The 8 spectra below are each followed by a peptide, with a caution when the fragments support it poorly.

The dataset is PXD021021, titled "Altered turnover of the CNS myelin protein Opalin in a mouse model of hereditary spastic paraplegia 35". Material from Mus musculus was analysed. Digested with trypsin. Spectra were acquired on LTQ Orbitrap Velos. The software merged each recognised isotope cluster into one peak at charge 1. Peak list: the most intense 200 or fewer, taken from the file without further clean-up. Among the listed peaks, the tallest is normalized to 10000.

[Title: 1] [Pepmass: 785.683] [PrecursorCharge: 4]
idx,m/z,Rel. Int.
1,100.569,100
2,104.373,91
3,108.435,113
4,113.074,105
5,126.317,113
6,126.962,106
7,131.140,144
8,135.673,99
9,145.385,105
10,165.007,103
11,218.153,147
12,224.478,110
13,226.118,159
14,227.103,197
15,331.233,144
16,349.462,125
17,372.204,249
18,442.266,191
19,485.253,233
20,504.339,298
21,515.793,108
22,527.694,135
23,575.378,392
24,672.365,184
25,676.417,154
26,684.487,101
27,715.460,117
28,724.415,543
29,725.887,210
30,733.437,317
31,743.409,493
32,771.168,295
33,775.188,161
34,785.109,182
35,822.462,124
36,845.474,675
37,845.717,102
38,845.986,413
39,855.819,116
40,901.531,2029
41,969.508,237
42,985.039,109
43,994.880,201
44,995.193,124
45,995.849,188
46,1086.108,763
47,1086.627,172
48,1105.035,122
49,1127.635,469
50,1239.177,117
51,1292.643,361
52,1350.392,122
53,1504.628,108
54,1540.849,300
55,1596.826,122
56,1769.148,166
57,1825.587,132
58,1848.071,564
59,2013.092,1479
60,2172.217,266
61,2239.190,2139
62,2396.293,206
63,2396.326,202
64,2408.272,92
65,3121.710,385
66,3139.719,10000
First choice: [+229.1629]-K[+72.0211]TSNSVEK[+229.1629]TPSPPEPEPAGTAQK[+229.1629] (very low, 35%)
Peak identities: 504.339 = y2, 575.378 = y3, 676.417 = y4, 733.437 = y5, 901.531 = y7, 515.793 = y8++, 1127.635 = y9, 725.887 = y12++, 2408.272 = y19, 845.474 = b11++, 2013.092 = b14, 2239.190 = b16, 442.266 = y7-H2O++, 3139.719 = parent, 226.118 = internal PAG, 131.140 = reporter ion

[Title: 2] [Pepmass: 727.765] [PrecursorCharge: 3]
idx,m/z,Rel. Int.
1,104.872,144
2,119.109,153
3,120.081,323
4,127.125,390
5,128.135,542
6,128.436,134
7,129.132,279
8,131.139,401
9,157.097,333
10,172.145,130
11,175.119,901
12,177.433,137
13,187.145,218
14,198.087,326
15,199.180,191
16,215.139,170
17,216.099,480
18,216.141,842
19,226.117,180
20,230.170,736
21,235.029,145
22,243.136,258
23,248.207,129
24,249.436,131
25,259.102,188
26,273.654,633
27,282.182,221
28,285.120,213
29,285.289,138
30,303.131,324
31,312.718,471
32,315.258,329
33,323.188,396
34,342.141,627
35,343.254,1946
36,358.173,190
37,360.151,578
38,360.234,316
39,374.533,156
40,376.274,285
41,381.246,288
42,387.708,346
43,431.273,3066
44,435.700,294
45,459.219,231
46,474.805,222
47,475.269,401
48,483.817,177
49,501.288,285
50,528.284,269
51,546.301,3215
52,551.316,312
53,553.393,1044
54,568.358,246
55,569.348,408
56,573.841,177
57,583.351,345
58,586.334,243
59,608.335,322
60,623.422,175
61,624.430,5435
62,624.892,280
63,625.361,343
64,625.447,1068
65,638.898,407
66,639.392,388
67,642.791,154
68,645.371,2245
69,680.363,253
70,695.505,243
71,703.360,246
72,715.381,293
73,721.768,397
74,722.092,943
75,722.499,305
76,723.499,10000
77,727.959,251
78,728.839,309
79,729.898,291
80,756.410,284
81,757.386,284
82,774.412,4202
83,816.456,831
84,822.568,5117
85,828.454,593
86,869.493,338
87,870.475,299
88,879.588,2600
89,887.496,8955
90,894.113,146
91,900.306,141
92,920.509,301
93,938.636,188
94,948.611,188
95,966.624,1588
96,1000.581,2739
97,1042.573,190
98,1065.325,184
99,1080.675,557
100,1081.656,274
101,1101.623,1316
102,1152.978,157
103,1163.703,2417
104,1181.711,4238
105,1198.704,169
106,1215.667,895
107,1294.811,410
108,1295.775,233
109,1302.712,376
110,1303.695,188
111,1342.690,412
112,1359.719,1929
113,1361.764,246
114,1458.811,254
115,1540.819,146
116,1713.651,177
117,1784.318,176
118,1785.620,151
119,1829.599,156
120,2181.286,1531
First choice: [+229.1629]-LPLAVVGSNTIIEVNGK[+72.0211]R (low, 45%)
Peak identities: 175.119 = y1, 546.301 = y4, 273.654 = y4++, 645.371 = y5, 323.188 = y5++, 774.412 = y6, 387.708 = y6++, 887.496 = y7, 1000.581 = y8, 1101.623 = y9, 551.316 = y9++, 1215.667 = y10, 608.335 = y10++, 1302.712 = y11, 1359.719 = y12, 680.363 = y12++, 1458.811 = y13, 729.898 = y13++, 343.254 = b1, 553.393 = b3, 624.430 = b4, 723.499 = b5, 822.568 = b6, 879.588 = b7, 966.624 = b8, 1080.675 = b9, 1181.711 = b10, 1294.811 = b11, 756.410 = y6-H2O, 757.386 = y6-NH3, 869.493 = y7-H2O, 870.475 = y7-NH3, 1342.690 = y12-NH3, 1540.819 = y14-NH3, 948.611 = b8-H2O, 1163.703 = b10-H2O, 315.258 = a1, 695.505 = a5, 721.768 = parent-H2O+++, 722.092 = parent-NH3+++, 2181.286 = parent, 157.097 = internal VG, 187.145 = internal TI-CO, 198.087 = internal NT-H2O, 215.139 = internal TI, 216.099 = internal NT, 243.136 = internal IE, 259.102 = internal GSN, 282.182 = internal PLA, 285.120 = internal SNT-H2O, 303.131 = internal SNT, 358.173 = internal VGSN, 360.151 = internal GSNT, 230.170 = whole tag, 127.125 = reporter ion, 128.135 = reporter ion, 129.132 = reporter ion, 131.139 = reporter ion

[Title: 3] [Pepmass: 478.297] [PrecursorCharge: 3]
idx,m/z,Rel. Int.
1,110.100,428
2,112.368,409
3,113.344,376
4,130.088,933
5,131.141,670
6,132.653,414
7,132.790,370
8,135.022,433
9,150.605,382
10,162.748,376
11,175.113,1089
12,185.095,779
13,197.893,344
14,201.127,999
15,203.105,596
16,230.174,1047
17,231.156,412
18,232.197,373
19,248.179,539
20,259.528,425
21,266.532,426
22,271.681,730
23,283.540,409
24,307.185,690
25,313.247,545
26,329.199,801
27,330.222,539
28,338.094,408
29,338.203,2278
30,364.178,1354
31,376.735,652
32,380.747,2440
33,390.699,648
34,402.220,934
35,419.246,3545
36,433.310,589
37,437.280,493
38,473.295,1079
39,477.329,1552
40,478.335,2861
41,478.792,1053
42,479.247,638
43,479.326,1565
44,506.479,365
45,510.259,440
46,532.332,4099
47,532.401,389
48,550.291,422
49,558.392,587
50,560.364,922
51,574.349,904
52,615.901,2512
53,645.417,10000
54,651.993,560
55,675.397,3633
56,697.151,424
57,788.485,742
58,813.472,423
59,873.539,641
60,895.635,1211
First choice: TTK[+229.1629]DIILPFR (high, 99%)
Modifications: a TMT 6/10/11-plex tag on K3; Chemical formula: C64[13C]4H114N15[15N]O17; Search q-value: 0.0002; From protein: AP-2 complex subunit mu (Ap2m1, P84091)
Peak identities: 419.246 = y3, 532.332 = y4, 645.417 = y5, 873.539 = y7, 615.901 = y8++, 203.105 = b2, 560.364 = b3, 675.397 = b4, 338.203 = b4++, 788.485 = b5, 402.220 = y3-NH3, 185.095 = b2-H2O, 271.681 = b3-H2O++, 329.199 = b4-H2O++, 473.295 = internal K[+229.1629]D, 574.349 = internal TK[+229.1629]D, 230.174 = whole tag, 131.141 = reporter ion

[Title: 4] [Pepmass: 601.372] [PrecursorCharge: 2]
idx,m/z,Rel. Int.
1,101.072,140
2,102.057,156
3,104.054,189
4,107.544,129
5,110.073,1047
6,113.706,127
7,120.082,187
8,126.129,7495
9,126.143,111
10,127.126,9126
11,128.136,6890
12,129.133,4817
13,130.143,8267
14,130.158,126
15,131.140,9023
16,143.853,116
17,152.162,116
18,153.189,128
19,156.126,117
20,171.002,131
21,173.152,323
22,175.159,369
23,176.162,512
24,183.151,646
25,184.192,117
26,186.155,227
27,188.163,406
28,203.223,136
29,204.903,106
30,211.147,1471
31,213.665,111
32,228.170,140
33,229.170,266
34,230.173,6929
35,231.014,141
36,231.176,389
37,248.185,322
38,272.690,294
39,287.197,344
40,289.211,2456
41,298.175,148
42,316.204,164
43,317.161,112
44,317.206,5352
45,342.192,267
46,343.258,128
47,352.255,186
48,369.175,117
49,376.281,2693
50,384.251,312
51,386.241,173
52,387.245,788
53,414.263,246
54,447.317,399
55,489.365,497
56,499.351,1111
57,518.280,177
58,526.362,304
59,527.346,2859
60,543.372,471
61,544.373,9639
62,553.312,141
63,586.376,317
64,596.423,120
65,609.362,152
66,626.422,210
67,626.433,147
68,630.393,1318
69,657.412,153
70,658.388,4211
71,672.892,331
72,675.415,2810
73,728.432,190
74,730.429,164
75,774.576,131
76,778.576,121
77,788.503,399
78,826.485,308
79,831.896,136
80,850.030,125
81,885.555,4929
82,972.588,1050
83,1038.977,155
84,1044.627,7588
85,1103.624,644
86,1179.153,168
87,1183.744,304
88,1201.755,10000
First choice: [+229.1629]-SPLMPAK[+229.1629] (high, 99%)
Modifications: a TMT 6/10/11-plex tag on the N-terminus and a TMT 6/10/11-plex tag on K7; Chemical formula: C49[13C]8H98N10[15N]2O13S; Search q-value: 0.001; From protein: Myelin-associated oligodendrocyte basic protein (Mobp, Q9D2P8)
Peak identities: 376.281 = y1, 447.317 = y2, 544.373 = y3, 675.415 = y4, 788.503 = y5, 885.555 = y6, 317.206 = b1, 414.263 = b2, 527.346 = b3, 658.388 = b4, 826.485 = b6, 526.362 = y3-H2O, 386.241 = y5-NH3++, 289.211 = a1, 499.351 = a3, 630.393 = a4, 1201.755 = parent, 183.151 = internal PL-CO, 211.147 = internal PL, 104.054 = Imm-M, 230.173 = whole tag, 126.129 = reporter ion, 127.126 = reporter ion, 128.136 = reporter ion, 129.133 = reporter ion, 130.143 = reporter ion, 131.140 = reporter ion, 231.176 = whole tag isotope

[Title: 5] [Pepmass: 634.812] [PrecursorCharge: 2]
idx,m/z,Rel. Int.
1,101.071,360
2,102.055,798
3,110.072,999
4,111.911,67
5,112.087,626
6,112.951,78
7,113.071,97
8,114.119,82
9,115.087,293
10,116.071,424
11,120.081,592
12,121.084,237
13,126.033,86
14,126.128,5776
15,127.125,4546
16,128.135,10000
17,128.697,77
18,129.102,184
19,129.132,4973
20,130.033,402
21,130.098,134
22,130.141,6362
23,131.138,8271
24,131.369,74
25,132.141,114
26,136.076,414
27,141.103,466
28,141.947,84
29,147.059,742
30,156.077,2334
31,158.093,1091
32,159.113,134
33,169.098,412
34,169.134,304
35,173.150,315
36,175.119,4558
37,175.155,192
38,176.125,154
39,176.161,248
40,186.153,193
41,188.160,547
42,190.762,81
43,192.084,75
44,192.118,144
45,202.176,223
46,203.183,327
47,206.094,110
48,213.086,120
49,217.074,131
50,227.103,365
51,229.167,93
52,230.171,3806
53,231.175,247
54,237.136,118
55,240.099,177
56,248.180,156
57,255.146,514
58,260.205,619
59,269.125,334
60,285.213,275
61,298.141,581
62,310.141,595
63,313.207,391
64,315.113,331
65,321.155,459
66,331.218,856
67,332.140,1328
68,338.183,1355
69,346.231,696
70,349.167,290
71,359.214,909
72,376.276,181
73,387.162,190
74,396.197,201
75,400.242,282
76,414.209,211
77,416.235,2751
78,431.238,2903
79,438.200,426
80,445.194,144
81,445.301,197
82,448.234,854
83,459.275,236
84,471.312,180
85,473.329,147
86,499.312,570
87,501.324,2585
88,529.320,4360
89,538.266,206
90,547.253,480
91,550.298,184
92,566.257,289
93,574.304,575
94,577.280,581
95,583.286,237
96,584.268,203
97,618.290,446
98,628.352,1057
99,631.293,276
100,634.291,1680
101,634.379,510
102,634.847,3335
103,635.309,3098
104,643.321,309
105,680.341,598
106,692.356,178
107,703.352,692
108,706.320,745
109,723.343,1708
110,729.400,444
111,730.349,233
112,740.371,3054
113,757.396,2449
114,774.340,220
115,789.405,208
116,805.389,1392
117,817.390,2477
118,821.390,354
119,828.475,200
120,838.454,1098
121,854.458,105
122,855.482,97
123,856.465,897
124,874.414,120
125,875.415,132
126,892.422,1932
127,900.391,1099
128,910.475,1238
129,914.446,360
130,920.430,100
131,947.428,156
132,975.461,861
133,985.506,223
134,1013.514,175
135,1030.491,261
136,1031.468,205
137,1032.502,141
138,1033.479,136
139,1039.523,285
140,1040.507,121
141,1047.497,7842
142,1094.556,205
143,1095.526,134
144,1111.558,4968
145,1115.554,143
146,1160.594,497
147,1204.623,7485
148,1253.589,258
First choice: [+229.1629]-M[+15.9949]SVEEVC[+71.0371]R (fairly high, 90%)
Modifications: a TMT 6/10/11-plex tag on the N-terminus, oxidation on M1 and propionamide on C7; Chemical formula: C48[13C]4H90N13[15N]O18S2; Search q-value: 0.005; From protein: Sodium/potassium-transporting ATPase subunit alpha-3 (Atp1a3, Q6PIC6)
Peak identities: 175.119 = y1, 349.167 = y2, 448.234 = y3, 577.280 = y4, 706.320 = y5, 805.389 = y6, 892.422 = y7, 692.356 = b4, 821.390 = b5, 158.093 = y1-NH3, 332.140 = y2-NH3, 874.414 = y7-H2O, 438.200 = y7-NH3++, 400.242 = b2-CH4SO, 499.312 = b3-CH4SO, 628.352 = b4-CH4SO, 757.396 = b5-CH4SO, 856.465 = b6-CH4SO, 102.055 = Imm-E, 112.087 = Imm-R-NH3, 230.171 = whole tag, 126.128 = reporter ion, 127.125 = reporter ion, 128.135 = reporter ion, 129.132 = reporter ion, 130.141 = reporter ion, 131.138 = reporter ion, 132.141 = reporter ion isotope, 176.125 = y1 isotope, 231.175 = whole tag isotope, 875.415 = y7-H2O isotope

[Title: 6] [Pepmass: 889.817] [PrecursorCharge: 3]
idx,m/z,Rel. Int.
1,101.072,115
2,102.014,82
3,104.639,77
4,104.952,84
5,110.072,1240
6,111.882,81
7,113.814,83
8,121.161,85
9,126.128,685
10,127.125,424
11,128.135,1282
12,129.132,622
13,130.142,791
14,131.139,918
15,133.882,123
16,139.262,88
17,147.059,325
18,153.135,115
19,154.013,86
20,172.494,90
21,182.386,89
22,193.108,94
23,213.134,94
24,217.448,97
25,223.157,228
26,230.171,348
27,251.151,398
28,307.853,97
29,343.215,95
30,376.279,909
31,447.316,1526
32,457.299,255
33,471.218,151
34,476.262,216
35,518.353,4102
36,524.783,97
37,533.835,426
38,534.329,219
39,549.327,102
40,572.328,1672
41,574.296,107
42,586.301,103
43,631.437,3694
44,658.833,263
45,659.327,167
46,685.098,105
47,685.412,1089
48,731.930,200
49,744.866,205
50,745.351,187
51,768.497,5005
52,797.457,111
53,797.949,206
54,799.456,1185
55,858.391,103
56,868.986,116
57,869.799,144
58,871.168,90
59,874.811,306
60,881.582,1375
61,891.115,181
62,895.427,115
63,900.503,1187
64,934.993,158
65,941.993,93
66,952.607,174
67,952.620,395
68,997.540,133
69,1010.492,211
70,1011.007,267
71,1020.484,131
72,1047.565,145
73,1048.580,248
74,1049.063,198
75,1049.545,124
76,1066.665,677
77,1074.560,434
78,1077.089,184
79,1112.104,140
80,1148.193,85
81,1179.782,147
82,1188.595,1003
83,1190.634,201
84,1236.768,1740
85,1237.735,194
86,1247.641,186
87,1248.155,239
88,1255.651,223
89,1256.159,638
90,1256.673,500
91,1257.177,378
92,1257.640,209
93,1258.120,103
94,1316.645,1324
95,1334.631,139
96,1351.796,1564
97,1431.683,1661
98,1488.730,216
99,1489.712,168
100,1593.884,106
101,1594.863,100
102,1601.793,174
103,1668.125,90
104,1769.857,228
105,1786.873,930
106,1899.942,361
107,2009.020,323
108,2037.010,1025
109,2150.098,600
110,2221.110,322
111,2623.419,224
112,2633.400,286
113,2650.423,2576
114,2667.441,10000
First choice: [+229.1629]-GGIDINTC[+71.0371]NQN[+0.9840]GLNALHLAAK[+229.1629] (high, 99%)
Modifications: a TMT 6/10/11-plex tag on the N-terminus, propionamide on C8, deamidation on N11 and a TMT 6/10/11-plex tag on K21; Chemical formula: C108[13C]8H193N31[15N]2O36S; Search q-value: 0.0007; From protein: Ankyrin-2 (Ank2, Q8C8R3)
Peak identities: 376.279 = y1, 447.316 = y2, 518.353 = y3, 631.437 = y4, 768.497 = y5, 881.582 = y6, 952.620 = y7, 1066.665 = y8, 533.835 = y8++, 1236.768 = y10, 1351.796 = y11, 1593.884 = y13, 797.457 = y13++, 934.993 = y15++, 457.299 = b3, 572.328 = b4, 685.412 = b5, 799.456 = b6, 900.503 = b7, 1074.560 = b8, 1188.595 = b9, 1316.645 = b10, 1431.683 = b11, 1601.793 = b13, 1786.873 = b15, 1899.942 = b16, 2037.010 = b17, 2150.098 = b18, 1769.857 = b15-NH3, 1010.492 = b17-NH3++, 2009.020 = a17, 2667.441 = parent, 223.157 = internal LH-CO, 251.151 = internal LH, 101.072 = Imm-Q, 110.072 = Imm-H, 230.171 = whole tag, 126.128 = reporter ion, 127.125 = reporter ion, 128.135 = reporter ion, 129.132 = reporter ion, 130.142 = reporter ion, 131.139 = reporter ion

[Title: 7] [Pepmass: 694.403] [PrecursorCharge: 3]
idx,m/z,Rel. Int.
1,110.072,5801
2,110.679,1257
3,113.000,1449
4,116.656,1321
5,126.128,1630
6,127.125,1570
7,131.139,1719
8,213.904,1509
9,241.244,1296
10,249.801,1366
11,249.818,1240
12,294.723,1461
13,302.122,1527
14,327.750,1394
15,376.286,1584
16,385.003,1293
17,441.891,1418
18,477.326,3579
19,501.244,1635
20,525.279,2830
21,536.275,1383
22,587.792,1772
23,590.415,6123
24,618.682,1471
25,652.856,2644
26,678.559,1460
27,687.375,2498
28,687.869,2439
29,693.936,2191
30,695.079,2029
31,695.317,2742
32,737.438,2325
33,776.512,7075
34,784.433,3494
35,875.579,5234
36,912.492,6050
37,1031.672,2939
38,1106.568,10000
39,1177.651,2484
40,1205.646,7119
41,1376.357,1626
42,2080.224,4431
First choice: [+229.1629]-MYFIQHGVVSVLTK[+229.1629] as its M+1 isotope (fairly high, 90%)
Modifications: a TMT 6/10/11-plex tag on the N-terminus and a TMT 6/10/11-plex tag on K14; Chemical formula: C92[13C]8H160N20[15N]2O23S; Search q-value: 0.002
Peak identities: 477.326 = y2, 590.415 = y3, 776.512 = y5, 875.579 = y6, 1031.672 = y8, 784.433 = b4, 912.492 = b5, 525.279 = b6++, 1106.568 = b7, 1205.646 = b8, 652.856 = b9++, 687.375 = b10-H2O++, 1177.651 = a8, 2080.224 = parent, 110.072 = Imm-H, 126.128 = reporter ion, 127.125 = reporter ion, 131.139 = reporter ion

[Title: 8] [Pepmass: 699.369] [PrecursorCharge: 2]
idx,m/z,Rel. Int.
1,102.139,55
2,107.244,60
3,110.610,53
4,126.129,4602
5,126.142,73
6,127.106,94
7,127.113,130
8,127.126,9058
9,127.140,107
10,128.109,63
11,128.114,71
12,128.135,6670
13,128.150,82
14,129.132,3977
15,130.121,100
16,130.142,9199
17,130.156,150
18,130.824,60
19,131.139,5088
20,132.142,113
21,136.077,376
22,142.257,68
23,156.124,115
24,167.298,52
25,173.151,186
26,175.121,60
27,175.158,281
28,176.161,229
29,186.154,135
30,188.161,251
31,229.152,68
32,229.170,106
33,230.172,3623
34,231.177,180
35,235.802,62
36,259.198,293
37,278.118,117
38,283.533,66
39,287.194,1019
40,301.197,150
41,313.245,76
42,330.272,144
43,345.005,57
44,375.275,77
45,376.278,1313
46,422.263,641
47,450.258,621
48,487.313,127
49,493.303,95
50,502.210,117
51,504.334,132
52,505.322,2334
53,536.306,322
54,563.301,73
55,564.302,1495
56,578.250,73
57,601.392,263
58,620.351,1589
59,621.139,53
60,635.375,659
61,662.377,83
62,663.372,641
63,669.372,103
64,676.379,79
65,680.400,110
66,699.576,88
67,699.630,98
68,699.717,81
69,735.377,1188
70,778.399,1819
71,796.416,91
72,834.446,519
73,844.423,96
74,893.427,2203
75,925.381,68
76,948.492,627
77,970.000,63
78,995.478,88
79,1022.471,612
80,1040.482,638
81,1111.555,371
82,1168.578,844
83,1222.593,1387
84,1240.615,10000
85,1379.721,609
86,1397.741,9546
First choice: [+229.1629]-GYNVN[+0.9840]DEK[+229.1629] (high, 99%)
Modifications: a TMT 6/10/11-plex tag on the N-terminus, deamidation on N5 and a TMT 6/10/11-plex tag on K8; Chemical formula: C55[13C]8H98N12[15N]2O21; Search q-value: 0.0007; From protein: Brain acid soluble protein 1 (Basp1, Q91XV3)
Peak identities: 376.278 = y1, 505.322 = y2, 620.351 = y3, 735.377 = y4, 834.446 = y5, 948.492 = y6, 1111.555 = y7, 287.194 = b1, 450.258 = b2, 564.302 = b3, 663.372 = b4, 778.399 = b5, 893.427 = b6, 1022.471 = b7, 487.313 = y2-H2O, 259.198 = a1, 422.263 = a2, 536.306 = a3, 635.375 = a4, 1397.741 = parent, 136.077 = Imm-Y, 230.172 = whole tag, 126.129 = reporter ion, 127.126 = reporter ion, 128.135 = reporter ion, 129.132 = reporter ion, 130.142 = reporter ion, 131.139 = reporter ion, 132.142 = reporter ion isotope, 231.177 = whole tag isotope